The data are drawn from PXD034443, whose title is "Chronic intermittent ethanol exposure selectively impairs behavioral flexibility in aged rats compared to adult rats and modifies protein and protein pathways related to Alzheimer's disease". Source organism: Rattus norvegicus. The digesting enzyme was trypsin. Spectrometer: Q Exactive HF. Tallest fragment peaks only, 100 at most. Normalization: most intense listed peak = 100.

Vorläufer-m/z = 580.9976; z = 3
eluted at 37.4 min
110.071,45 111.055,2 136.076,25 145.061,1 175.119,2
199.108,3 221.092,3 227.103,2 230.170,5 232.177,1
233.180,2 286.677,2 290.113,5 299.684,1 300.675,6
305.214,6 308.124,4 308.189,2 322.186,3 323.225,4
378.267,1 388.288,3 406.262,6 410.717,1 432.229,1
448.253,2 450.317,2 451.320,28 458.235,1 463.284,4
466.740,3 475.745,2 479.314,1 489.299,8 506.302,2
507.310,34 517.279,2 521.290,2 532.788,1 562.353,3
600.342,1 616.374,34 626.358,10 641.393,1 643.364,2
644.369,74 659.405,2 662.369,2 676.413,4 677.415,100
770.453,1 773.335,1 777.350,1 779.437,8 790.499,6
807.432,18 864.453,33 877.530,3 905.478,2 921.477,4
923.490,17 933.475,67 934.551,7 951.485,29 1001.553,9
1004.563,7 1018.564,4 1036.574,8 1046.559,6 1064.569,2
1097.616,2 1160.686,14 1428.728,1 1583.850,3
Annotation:
  451.32 y1 +K[+304.2071]
  677.42 y3 +PQ[+0.9840]
  790.50 y4 +L
  877.53 y5 +S
  934.55 y6 +G
  1097.62 y7 +Y
  406.26 b1 +[+304.2071]-T
  507.31 b2 +T
  644.37 b3 +H
  807.43 b4 +Y
  864.45 b5 +G
  951.49 b6 +S
  1064.57 b7 +L
  532.79 b7^2+
  562.35 y2-18
  659.41 y3-18
  489.30 b2-18
  626.36 b3-18
  933.48 b6-18
  1046.56 b7-18
  378.27 a1
  479.31 a2
  616.37 a3
  779.44 a4
  923.49 a6
  1036.57 a7
  145.06 int GS
  199.11 int PQ[+0.9840]-28
  221.09 int YG
  227.10 int PQ[+0.9840]
  290.11 int YGS-18
  308.12 int YGS
  110.07 imm H
  136.08 imm Y
  305.21 cleaved tag
Putative IDs:
- [+304.2071]-TTHYGSLPQ[+0.9840]K[+304.2071]: 0.98
Calculated monoisotopic mass: 1739.9703 Da
Precursor mass error: +0.4 ppm
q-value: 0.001
Measured neutral mass: 1739.971 Da